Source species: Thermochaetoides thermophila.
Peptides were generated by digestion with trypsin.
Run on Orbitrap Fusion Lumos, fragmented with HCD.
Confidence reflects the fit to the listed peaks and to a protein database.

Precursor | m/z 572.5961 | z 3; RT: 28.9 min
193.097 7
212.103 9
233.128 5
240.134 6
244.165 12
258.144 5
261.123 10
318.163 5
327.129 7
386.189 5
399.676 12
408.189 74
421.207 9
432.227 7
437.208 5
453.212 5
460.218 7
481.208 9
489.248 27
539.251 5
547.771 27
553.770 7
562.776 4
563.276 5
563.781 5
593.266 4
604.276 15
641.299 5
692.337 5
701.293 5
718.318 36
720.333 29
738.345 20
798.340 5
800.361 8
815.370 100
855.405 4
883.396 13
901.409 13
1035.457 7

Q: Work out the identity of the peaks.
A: 432.227: y4, 489.248: y5 +G, 604.276: y6 +D, 718.318: y7 +N, 815.370: y8 +P, 408.189: y8++, 1035.457: y10 +GY, 258.144: b2 +EK, 421.207: b3 +Y, 738.345: b6 +PYG, 901.409: b7 +Y, 261.123: y2-NH3, 701.293: y7-NH3, 798.340: y8-NH3, 399.676: y8-NH3++, 481.208: y9-NH3++, 240.134: b2-H2O, 720.333: b6-H2O, 883.396: b7-H2O, 212.103: int PN, 327.129: int PND

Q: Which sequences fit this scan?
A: EKYPYGYPNDGPGMK
Confidence: 0.99

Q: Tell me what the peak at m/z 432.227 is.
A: The peak at m/z 432.227 comes from y4, that is, the last 4 residues (PGMK), charge 1+.